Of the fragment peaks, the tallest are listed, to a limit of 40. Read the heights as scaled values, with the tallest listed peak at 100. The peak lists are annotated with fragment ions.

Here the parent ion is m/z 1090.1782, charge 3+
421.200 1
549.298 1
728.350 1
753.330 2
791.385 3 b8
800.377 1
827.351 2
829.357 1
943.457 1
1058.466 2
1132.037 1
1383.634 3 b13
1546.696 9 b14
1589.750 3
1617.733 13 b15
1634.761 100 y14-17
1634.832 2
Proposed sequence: LSYGGVDVSDKFDYAWNPYYGTWQVPGIA
Probability: 60%
Neutral mass: 3267.513 Da

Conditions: Protease: trypsin. MS2 spectra: CID, acquired on timsTOF Pro.